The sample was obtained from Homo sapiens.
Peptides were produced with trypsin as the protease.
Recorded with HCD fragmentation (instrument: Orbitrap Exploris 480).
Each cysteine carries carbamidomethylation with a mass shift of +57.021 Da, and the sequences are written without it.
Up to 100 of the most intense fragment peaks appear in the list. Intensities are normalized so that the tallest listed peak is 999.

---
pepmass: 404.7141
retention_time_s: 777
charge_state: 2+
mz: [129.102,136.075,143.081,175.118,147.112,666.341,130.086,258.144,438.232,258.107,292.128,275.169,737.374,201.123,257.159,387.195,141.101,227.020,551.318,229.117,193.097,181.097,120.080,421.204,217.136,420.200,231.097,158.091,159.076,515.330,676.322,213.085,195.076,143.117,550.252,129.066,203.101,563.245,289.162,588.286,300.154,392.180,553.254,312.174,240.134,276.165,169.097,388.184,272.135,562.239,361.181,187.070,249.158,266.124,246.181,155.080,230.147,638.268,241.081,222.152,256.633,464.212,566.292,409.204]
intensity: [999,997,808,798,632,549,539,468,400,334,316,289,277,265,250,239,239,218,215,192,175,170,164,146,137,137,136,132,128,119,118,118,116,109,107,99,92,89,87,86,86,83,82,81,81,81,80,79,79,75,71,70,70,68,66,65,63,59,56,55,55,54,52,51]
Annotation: 147.112 y1 +K | 275.169 y2 +Q | 438.232 y3 +Y | 551.318 y4 +L | 276.165 y4^2 | 737.374 y6 +DA | 187.070 b2 +AD | 258.107 b3 +A | 129.102 y1-18 | 130.086 y1-17 | 257.159 y2-18 | 258.144 y2-17 | 421.204 y3-17 | 159.076 a2 | 300.154 DAL internal | 136.075 immonium Y
Top candidate: ADALYQK
Chance of being right: 98%
Formula: C36H57N9O12
Calculated mass: 807.4127 Da
Intensity explained: 45%
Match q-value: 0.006
Protein: Nitric oxide-associated protein 1 (NOA1, Q8NC60)
Residues: 574-580